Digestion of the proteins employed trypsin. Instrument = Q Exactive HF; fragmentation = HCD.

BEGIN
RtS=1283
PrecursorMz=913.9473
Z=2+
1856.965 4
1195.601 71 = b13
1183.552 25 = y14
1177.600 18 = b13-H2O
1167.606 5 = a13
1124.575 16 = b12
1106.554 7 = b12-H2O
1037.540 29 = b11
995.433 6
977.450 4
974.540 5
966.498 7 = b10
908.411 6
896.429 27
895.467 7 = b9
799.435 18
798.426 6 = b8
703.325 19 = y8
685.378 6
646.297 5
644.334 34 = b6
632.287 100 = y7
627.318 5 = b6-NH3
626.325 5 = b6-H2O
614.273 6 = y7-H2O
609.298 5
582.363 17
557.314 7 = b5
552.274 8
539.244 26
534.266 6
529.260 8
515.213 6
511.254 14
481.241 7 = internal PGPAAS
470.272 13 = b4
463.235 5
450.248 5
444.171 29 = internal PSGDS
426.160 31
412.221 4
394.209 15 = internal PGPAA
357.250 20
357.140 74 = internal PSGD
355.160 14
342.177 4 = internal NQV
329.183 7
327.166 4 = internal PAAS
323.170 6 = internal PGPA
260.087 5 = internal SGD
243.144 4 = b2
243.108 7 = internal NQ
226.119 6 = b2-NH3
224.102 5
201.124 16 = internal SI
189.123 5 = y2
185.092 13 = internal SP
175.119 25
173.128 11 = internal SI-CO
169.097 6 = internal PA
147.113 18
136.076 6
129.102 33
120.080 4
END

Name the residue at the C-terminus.
G, that is, glycine.

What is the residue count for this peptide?
It has 20 residues.

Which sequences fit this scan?
KNQVSSPGPAASAPSGDSIG
ID confidence: 0.99

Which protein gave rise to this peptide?
Peridinin-chlorophyll a-binding protein (PCP, A0A2U8YM09), residues 201 to 220.

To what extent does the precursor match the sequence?
Expected m/z 913.9476; deviation -0.3 ppm.

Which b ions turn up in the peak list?
b2, b4, b5, b6, b8, b9, b10, b11, b12 and b13.

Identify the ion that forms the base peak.
Assignment for m/z 632.287: y7, i.e. the last 7 residues (PSGDSIG), charge 1+.